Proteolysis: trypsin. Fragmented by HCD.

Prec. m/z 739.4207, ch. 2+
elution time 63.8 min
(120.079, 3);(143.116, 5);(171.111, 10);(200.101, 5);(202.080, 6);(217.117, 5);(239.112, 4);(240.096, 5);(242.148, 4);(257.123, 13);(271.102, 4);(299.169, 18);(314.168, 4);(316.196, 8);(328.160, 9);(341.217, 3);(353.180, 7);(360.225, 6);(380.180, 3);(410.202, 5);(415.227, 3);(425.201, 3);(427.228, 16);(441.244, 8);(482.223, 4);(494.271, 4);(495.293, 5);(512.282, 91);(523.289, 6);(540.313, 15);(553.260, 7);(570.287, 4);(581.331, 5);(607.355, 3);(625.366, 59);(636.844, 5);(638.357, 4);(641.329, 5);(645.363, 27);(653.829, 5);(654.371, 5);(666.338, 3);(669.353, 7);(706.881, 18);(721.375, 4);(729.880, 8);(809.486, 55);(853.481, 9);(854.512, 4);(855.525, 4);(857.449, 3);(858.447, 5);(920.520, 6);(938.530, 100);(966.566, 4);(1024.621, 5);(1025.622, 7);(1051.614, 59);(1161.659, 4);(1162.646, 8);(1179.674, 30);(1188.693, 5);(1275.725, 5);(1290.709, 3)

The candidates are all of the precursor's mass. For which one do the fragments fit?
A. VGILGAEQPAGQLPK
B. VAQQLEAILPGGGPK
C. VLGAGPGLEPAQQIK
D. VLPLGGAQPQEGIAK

Answer: B
Matched b and y ions per candidate: 0 for A, 15 for B, 2 for C and 1 for D.

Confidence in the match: firm, 99%
Assigned peaks: {"415.227": "y(5)", "512.282": "y(6)", "625.366": "y(7)", "809.486": "y(9)", "938.530": "y(10)", "1051.614": "y(11)", "1179.674": "y(12)", "654.371": "y(13)^2", "171.111": "b(2)", "299.169": "b(3)", "427.228": "b(4)", "540.313": "b(5)", "669.353": "b(6)", "853.481": "b(8)", "966.566": "b(9)", "920.520": "y(10)-H2O", "1161.659": "y(12)-H2O", "1162.646": "y(12)-NH3", "581.331": "y(12)-H2O^2", "1290.709": "y(13)-NH3", "645.363": "y(13)-H2O^2", "410.202": "b(4)-NH3", "523.289": "b(5)-NH3", "143.116": "a(2)", "200.101": "internal-AQ", "242.148": "internal-QL", "257.123": "internal-QQ", "314.168": "internal-LEA", "328.160": "internal-AQQ", "441.244": "internal-AQQL"}